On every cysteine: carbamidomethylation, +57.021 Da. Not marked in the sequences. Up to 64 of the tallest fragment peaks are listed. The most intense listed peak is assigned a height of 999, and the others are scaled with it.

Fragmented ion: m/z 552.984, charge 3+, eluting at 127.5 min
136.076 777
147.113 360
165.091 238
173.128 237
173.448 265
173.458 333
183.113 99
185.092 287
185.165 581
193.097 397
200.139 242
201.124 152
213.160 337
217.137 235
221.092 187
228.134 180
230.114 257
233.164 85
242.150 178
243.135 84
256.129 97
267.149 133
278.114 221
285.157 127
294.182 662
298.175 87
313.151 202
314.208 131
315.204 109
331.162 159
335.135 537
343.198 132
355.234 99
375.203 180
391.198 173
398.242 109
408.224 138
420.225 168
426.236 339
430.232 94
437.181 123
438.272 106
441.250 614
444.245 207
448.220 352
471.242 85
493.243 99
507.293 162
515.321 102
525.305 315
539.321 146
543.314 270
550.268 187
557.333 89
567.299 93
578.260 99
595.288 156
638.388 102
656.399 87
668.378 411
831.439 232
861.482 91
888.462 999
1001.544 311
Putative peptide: IVTTAGLLGYNLFFK - firm, 99%
Formula: C81H125N17O20 | Calculated mass: 1655.9287 Da | Intensity explained: 68% | Bonds covered: 10 of 14 | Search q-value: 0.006 | Measured neutral mass: 1655.930 Da | Residues the ladder does not order: I1-V2, T4-G6, N11-L12
Peak identities: immonium Y (136.076), y1 (147.113), internal VT-CO (173.128), internal VT-H2O (183.113), a2 (185.165), internal GY-CO (193.097), internal NL-CO (200.139), internal VT (201.124), b2 (213.160), internal GY (221.092), internal NL (228.134), internal TAG (230.114), internal AGL (242.150), internal YN (278.114), y2 (294.182), b3 (314.208), internal TTAG (331.162), internal GYN (335.135), internal TAGL (343.198), internal AGLL (355.234), internal NLF (375.203), internal YNL (391.198), y3 (441.250), internal LGYN (448.220), a6 (515.321), b6-H2O (525.305), b6 (543.314), b7-H2O (638.388), b7 (656.399), y5 (668.378), y6 (831.439), y7 (888.462), y8 (1001.544)

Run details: The sample derives from Fusobacterium nucleatum subsp. nucleatum ATCC 23726. Digestion protease: trypsin. Acquisition details: instrument Orbitrap Fusion, fragmentation HCD.